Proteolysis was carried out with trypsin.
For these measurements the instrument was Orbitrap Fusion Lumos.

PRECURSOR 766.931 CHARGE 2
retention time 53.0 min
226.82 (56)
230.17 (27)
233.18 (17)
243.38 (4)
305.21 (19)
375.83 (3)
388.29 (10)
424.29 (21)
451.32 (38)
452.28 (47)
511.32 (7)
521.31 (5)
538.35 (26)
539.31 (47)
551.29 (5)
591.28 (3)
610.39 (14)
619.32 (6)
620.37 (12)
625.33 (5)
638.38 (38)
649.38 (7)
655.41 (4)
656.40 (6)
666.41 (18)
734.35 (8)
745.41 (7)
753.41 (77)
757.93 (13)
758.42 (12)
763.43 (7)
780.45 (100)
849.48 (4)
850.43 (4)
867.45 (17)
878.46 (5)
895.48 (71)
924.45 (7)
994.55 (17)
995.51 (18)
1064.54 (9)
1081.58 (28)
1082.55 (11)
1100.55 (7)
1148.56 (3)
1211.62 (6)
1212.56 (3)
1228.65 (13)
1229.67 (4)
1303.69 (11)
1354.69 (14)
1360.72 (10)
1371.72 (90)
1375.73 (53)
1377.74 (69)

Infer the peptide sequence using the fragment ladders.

Neutral precursor mass: 1531.847 Da, from m/z 766.931 at charge 2+.

Take water plus a proton (19.018) as the start and read the y series from the C-terminus:
y1 451.32: +432.30 = K(+304.21)
y2 538.35: +87.03 = S
y3 666.41: +128.06 = Q
y4 780.45: +114.04 = N
y5 895.48: +115.03 = perhaps D
y6 994.55: +99.07 = V
y7 1081.58: +87.03 = S
From the final y ion to the full peptide (MH+): 451.27 = F with the terminal +304.21

b ions read from the N-terminal end; the starting point is a proton (1.007):
b1 452.28: +451.27 = F with the terminal +304.21
b2 539.31: +87.03 = S
b3 638.38: +99.07 = V
b4 753.41: +115.03 = perhaps D
b5 867.45: +114.04 = N
b6 995.51: +128.06 = Q
b7 1082.55: +87.04 = S
Gap between the last b ion and the whole peptide (MH+, less water): 432.29 = K(+304.21)

From these steps alone: [TMTpro]-FSV{115.03}NQSK[TMTpro].

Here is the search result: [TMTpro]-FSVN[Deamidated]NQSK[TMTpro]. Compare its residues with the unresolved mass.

The gap of 115.03 is N[Deamidated], calculated 115.027.
The peptide's calculated mass is 1531.849 Da.

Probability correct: 99%
Peak identities: 451.32 = y1 | 538.35 = y2 | 666.41 = y3 | 780.45 = y4 | 895.48 = y5 | 994.55 = y6 | 1081.58 = y7 | 452.28 = b1 | 539.31 = b2 | 638.38 = b3 | 753.41 = b4 | 867.45 = b5 | 995.51 = b6 | 1082.55 = b7 | 649.38 = y3-NH3 | 763.43 = y4-NH3 | 878.46 = y5-NH3 | 521.31 = b2-H2O | 620.37 = b3-H2O | 1064.54 = b7-H2O | 424.29 = a1 | 511.32 = a2 | 610.39 = a3 | 757.93 = precursor-H2O++ | 758.42 = precursor-NH3++ | 305.21 = cleaved tag